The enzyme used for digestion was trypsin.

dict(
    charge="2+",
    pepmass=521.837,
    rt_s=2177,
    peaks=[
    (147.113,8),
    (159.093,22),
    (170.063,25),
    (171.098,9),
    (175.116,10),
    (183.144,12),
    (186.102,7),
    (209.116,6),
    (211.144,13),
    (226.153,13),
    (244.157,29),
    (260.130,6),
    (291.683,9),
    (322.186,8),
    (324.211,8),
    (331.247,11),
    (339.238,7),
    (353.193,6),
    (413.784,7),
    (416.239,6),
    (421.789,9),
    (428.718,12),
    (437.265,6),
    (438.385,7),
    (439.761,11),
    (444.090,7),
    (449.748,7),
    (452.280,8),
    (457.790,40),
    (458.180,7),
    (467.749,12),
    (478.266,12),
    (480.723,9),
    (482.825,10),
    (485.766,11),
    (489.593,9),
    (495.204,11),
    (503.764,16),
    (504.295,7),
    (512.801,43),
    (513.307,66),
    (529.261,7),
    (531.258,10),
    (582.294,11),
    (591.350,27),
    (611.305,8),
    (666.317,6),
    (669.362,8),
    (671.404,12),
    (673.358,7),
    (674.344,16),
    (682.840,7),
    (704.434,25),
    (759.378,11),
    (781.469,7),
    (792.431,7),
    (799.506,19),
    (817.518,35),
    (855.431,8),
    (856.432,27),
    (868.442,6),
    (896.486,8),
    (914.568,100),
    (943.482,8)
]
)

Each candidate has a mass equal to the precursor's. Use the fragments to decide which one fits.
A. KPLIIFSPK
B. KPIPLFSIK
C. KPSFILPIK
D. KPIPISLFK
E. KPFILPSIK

A, KPLIIFSPK. b and y ions matched in the spectrum: 10 for A, 7 for B, 5 for C, 7 for D and 5 for E.

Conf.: 99%
Peak labels: y8 = 914.57, y8^2+ = 457.79, y7 = 817.52, y5 = 591.35, y6 = 704.43, b7 = 799.51, b2 = 226.15, y4 = 478.27, y1 = 147.11, b3 = 339.24